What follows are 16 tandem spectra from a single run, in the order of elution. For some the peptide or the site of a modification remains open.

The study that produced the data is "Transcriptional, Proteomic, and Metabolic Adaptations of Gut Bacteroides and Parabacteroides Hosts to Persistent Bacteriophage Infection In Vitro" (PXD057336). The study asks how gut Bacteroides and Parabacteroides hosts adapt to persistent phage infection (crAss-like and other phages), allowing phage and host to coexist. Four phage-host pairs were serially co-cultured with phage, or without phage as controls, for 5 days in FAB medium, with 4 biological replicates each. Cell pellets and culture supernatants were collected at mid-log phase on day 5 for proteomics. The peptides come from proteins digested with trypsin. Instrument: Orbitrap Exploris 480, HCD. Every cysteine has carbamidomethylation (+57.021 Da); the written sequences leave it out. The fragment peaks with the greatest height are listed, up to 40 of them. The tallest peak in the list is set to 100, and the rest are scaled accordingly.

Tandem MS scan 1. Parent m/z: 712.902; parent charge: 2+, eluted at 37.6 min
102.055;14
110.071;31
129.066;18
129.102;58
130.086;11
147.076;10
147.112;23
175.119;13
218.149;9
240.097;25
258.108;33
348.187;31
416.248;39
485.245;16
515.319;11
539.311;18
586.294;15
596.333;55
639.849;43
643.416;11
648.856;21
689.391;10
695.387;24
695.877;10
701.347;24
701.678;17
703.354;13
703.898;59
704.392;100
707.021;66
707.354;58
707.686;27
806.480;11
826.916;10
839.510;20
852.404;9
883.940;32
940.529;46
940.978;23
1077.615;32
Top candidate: RAQVLGTITHNSK 90%
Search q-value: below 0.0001; Stretches of unproven order: R1-I8
Peaks accounted for:
110.071 H immonium
129.102 y1-H2O
130.086 y1-NH3
147.112 y1
348.187 y3
485.245 y4
539.311 b10^2
586.294 y5
596.333 b11^2
639.849 b12^2
703.898 prec-H2O^2
704.392 prec-NH3^2
839.510 b8
1077.615 b10

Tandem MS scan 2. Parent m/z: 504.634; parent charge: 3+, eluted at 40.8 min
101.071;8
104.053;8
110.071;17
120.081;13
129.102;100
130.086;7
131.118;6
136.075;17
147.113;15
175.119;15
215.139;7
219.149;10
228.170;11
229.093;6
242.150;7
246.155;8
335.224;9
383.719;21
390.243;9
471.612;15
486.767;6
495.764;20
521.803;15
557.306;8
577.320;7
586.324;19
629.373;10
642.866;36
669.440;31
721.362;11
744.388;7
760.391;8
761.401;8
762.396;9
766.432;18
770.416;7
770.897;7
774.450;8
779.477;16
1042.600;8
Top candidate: VKIESGTQPGKVLR 90%
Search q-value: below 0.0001; Stretches of unproven order: S5-Q8, P9-L13
Peaks accounted for:
101.071 Q immonium
175.119 y1
228.170 b2
335.224 y6^2
471.612 y13^3
521.803 y10^2
577.320 y11-H2O^2
586.324 y11^2
642.866 y12^2
669.440 y6
1042.600 y10

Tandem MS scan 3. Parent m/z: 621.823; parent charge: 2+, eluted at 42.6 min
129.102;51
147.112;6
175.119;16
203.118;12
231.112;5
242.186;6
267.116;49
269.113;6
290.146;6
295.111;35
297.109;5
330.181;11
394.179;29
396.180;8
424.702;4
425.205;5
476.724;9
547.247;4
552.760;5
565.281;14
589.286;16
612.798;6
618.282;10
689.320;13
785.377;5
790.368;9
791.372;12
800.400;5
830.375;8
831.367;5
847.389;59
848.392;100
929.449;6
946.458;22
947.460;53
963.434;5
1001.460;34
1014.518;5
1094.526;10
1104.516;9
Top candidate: IKSESMYGLSK 90%
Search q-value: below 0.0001; Stretches of unproven order: S3-E4, S5-S10
Peaks accounted for:
129.102 y1-H2O
147.112 y1
242.186 b2
565.281 y10^2
785.377 y7
1001.460 y9
Probable co-eluting peptide: M(ox)FVGTAAQEDR, 2+, precursor 620.78. Ions: y1 175.119, y2 290.146, b2 295.111, b3 394.179, y4 547.247, y5 618.282, y6 689.320, y7 790.368, y8 847.389, y9 946.458

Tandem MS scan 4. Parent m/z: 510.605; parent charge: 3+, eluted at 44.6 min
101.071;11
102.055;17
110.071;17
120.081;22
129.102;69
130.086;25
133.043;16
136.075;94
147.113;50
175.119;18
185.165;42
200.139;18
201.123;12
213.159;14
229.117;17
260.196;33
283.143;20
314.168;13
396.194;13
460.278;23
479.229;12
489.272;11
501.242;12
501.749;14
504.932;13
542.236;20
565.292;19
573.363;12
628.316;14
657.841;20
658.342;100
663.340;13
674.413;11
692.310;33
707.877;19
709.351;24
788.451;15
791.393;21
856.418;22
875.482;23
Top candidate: M(ox)KEHLSNTLAEIK 99%
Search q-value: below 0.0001; Stretches of unproven order: M1-H4, A10-E11
Peaks accounted for:
102.055 E immonium
110.071 H immonium
129.102 y1-H2O
130.086 y1-NH3
147.113 y1
260.196 y2
314.168 internal LAE
460.278 y4
479.229 b8^2
489.272 prec-CH4SO^3
504.932 prec-NH3^3
542.236 b4
573.363 y5
674.413 y6
788.451 y7
875.482 y8

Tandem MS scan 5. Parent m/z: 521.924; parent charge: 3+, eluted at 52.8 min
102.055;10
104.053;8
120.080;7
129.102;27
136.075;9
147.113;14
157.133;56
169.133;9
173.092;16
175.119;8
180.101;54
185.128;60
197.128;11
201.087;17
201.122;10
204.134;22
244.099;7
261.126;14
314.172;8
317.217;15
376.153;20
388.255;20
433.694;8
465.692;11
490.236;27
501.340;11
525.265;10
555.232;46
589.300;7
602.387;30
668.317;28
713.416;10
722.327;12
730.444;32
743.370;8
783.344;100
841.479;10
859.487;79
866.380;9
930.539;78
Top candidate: KVETMPGVTCWQK 90%
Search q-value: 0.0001; Stretches of unproven order: K1-M5, P6-G7, T9-Q12
Peaks accounted for:
102.055 E immonium
104.053 M immonium
129.102 y1-H2O
147.113 y1
589.300 b5
722.327 y5
743.370 b7
Probable co-eluting peptide: IAEQTLALGK, 2+, precursor 522.31. Ions: b2 185.128, y2 204.134, b3 314.172, y3 317.217, y4 388.255, y5 501.340, y6 602.387, y7 730.444, y8 859.487

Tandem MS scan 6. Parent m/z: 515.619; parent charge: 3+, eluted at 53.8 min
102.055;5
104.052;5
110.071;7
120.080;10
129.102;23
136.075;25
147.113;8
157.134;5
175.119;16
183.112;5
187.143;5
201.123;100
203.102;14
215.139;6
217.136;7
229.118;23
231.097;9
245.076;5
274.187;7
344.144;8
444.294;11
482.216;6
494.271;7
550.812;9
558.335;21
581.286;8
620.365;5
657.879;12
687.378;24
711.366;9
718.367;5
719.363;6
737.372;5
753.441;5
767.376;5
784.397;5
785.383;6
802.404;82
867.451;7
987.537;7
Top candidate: TETLISFHEAIKR 90%
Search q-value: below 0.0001; Stretches of unproven order: T1-E2, T3-L4, S6-F7, H8-K12
Peaks accounted for:
102.055 E immonium
110.071 H immonium
120.080 F immonium
175.119 y1
203.102 a2
231.097 b2
494.271 y8^2
550.812 y9^2
657.879 y11^2
753.441 y6
987.537 y8
Probable co-eluting peptide: DLDENGIVR, 2+, precursor 515.76. Ions: b2 229.118, y2 274.187, b3 344.144, y4 444.294, y5 558.335, y6 687.378, y7 802.404

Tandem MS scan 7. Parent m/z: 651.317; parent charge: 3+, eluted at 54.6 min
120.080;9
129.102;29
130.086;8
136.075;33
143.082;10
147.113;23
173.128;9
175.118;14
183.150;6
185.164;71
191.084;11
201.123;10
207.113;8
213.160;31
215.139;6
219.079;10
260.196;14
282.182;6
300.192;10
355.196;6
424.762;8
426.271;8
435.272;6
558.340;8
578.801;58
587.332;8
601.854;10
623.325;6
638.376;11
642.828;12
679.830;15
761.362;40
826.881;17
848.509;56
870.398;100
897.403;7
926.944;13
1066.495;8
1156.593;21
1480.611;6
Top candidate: VLSMYSDPEQREQEIK 99%
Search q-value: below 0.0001; Stretches of unproven order: S6-D7, P8-E14
Peaks accounted for:
129.102 y1-H2O
130.086 y1-NH3
136.075 Y immonium
147.113 y1
173.128 internal LS-CO
185.164 a2
191.084 internal SM-CO
201.123 internal LS
213.160 b2
219.079 internal SM
260.196 y2
282.182 b3-H2O
300.192 b3
578.801 y9^2
679.830 y11^2
761.362 y12^2
826.881 y13^2
870.398 y14^2
926.944 y15^2
1156.593 y9

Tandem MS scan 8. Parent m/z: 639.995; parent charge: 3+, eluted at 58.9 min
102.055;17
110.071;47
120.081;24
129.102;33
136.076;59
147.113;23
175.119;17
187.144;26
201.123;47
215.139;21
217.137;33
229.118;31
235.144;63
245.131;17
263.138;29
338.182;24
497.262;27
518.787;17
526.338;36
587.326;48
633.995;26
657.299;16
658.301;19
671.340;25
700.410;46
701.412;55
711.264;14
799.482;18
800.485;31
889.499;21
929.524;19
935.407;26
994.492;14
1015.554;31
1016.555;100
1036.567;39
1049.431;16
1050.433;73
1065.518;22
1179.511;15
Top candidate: HPQNIIFAADHGIVEEK 60% or anything else 40%
Peaks accounted for:
102.055 E immonium
110.071 H immonium
120.081 F immonium
129.102 y1-H2O
147.113 y1
633.995 prec-H2O^3
Probable co-eluting peptide: VYSEVIGNIQR, 2+, precursor 639.35. Ions: y1 175.119, b2 263.138, y5 587.326, y6 700.410, y7 799.482, y9 1015.554

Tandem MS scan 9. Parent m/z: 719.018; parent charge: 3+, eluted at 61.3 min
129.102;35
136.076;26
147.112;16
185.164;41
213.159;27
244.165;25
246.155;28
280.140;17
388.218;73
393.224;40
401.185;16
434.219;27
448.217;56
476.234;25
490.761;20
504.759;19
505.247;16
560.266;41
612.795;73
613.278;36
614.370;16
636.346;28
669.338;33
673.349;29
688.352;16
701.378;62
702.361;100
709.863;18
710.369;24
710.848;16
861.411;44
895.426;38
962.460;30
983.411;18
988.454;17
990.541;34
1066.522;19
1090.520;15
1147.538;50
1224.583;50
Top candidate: CGHKPMALIGGATGMIGDPSGK 90%
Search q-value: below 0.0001; Stretches of unproven order: C1-L8, G11-A12, G14-M15, G17-D18, P19-G21
Peaks accounted for:
129.102 y1-H2O
147.112 y1
388.218 y4
448.217 b8^2
504.759 b9^2
560.266 y6
673.349 y7
861.411 y9
895.426 b8
962.460 y10
1090.520 y12
1147.538 y13

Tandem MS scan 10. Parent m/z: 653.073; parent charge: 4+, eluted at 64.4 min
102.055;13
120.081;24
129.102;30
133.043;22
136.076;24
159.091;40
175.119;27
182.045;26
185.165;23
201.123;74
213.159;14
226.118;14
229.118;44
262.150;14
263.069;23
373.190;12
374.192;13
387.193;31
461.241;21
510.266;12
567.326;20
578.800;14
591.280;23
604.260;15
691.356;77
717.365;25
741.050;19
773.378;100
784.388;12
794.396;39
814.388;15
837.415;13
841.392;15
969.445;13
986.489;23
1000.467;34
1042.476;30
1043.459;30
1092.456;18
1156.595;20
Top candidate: VECATDRPIWPQGLNVPEKEDR 90%
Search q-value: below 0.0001; Stretches of unproven order: T5-W10, P11-Q12, G13-L14, N15-V16, P17-D21
Peaks accounted for:
102.055 E immonium
133.043 C(cam) immonium
159.091 W immonium
175.119 y1
201.123 a2
226.118 internal PQ
229.118 b2
387.193 y6^2
461.241 y12^3
510.266 internal PQGLN
578.800 y10^2
691.356 y12^2
717.365 y18^3
741.050 y19^3
773.378 y6
794.396 y20^3
837.415 y21^3
986.489 y8
1156.595 y10

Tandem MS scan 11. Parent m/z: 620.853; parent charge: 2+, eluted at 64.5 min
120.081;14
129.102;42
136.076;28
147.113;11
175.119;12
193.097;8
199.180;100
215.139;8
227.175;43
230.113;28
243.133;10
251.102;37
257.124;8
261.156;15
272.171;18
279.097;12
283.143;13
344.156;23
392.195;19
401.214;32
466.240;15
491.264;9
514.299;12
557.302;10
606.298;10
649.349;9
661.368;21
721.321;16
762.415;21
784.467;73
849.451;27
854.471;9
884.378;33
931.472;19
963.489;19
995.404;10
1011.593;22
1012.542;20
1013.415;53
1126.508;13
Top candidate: TQNLPAIAGSLR 90%
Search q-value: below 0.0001; Stretches of unproven order: T1-Q2, P5-L11
Peaks accounted for:
175.119 y1
230.113 b2
344.156 b3
784.467 y8
849.451 b9-NH3
1011.593 y10
Probable co-eluting peptide: LLEYDDVMNK, 2+, precursor 620.30. Ions: y1 147.113, b2 227.175, y2 261.156, y3 392.195, y4 491.264, y6 721.321, y7 884.378, y8 1013.415, y9 1126.508

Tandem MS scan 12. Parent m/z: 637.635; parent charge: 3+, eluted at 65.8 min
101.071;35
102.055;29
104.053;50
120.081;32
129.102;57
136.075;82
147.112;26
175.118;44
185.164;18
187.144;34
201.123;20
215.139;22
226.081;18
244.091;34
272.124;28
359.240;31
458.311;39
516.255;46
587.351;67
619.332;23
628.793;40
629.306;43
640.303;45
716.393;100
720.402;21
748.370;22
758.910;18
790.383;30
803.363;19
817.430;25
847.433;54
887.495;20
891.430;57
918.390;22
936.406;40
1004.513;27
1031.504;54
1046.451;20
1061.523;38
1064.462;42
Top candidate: ETGRVDYDQMEEVALR 99%
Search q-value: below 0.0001; Stretches of unproven order: T2-D8, A14-L15
Peaks accounted for:
101.071 Q immonium
102.055 a1
104.053 M immonium
136.075 Y immonium
175.118 y1
244.091 internal DQ
359.240 y3
458.311 y4
587.351 y5
640.303 b6-H2O
716.393 y6
803.363 b7-H2O
847.433 y7
891.430 y15^2
918.390 b8-H2O
936.406 b8
1046.451 b9-H2O
1064.462 b9

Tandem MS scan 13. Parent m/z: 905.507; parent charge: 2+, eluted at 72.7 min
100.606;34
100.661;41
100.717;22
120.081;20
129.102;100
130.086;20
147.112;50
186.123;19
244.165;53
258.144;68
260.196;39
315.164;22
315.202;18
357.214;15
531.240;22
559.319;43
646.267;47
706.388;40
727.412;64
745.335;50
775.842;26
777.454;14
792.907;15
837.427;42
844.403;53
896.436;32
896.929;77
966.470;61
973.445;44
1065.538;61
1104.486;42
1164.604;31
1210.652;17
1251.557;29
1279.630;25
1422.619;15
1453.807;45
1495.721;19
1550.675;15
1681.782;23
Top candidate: TGVVPQKDIDVIMVAPK 90%
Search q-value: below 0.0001; Stretches of unproven order: T1-V3, P5-V14
Peaks accounted for:
129.102 y1-H2O
130.086 y1-NH3
147.112 y1
244.165 y2
258.144 b3
315.202 y3
357.214 b4
727.412 y13^2
1453.807 y13
Probable co-eluting peptide: KGESEDVVEMFGNQLK, 2+, precursor 905.44. Ions: b2 186.123, y2 260.196, b3 315.164, b5 531.240, y5 559.319, b6 646.267, y6 706.388, b7 745.335, y7 837.427, b8 844.403, y8 966.470, b9 973.445, y9 1065.538, b10 1104.486, y10 1164.604, b11 1251.557, y11 1279.630, b13 1422.619, b14 1550.675

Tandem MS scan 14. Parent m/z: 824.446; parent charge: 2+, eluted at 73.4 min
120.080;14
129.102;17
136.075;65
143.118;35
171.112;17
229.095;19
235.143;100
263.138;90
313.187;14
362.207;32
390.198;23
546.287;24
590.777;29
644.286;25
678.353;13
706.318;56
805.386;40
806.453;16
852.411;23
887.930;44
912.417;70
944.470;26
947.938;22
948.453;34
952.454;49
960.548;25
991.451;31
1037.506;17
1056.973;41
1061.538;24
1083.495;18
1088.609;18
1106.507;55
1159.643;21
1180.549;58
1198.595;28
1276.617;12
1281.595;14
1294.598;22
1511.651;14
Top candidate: INNFAQGTGLGLTVSR 60% or anything else 40%
Peaks accounted for:
120.080 F immonium
960.548 y10
1088.609 y11
1159.643 y12
Probable co-eluting peptide: YVVMSAPSKDDTPMFVCGVNEK, 3+, precursor 825.38. Ions: b2 263.138, b3 362.207, y3 390.198, y5 546.287, y6 706.318, y7 805.386, y8 952.454, y9 1083.495, y10 1180.549, y11 1281.595, b12 1294.598, y13 1511.651

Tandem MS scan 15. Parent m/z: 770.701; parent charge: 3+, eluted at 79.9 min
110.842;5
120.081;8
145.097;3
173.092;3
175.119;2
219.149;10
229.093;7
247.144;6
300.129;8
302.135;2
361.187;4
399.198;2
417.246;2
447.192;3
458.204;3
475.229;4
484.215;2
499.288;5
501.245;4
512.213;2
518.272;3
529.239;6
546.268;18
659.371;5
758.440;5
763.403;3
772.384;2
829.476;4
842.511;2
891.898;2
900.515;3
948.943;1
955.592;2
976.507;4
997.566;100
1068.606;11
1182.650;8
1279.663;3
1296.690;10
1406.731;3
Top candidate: TAELIDEEVKNMVNEQYER 90%
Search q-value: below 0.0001; Stretches of unproven order: T1-A2, D6-E7, E8-E18
Peaks accounted for:
145.097 a2
173.092 b2
175.119 y1
302.135 b3
772.384 b7
891.898 y14^2

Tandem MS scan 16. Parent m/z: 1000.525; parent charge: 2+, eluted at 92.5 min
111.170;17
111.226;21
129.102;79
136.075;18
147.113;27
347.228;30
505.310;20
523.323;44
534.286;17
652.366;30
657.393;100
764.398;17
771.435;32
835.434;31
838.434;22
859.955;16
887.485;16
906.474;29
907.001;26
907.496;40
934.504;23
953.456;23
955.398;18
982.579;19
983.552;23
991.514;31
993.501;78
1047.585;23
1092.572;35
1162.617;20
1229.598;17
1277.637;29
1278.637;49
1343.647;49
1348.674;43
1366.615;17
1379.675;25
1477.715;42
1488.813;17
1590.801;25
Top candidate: (pyro)-QGLKLEADDLYNPGGVSLK 99%
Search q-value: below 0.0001; Stretches of unproven order: Q1-L3, P13-V16, S17-L18
Peaks accounted for:
129.102 y1-H2O
136.075 Y immonium
147.113 y1
347.228 y3
505.310 b5-H2O
523.323 b5
652.366 b6
657.393 y7
771.435 y8
838.434 b8
859.955 y16^2
907.496 y17-H2O^2
934.504 y9
953.456 b9
991.514 prec-H2O^2
1047.585 y10
1162.617 y11
1229.598 b11
1277.637 y12
1343.647 b12
1348.674 y13
1477.715 y14
1590.801 y15
Probable co-eluting peptide: IGVGAENCADKESGAYTGEVSAAMVASTGAK, 3+, precursor 1001.13. Ions: y6 534.286, y8 764.398, y9 835.434, y10 906.474, y11 993.501, y12 1092.572, y14 1278.637, y15 1379.675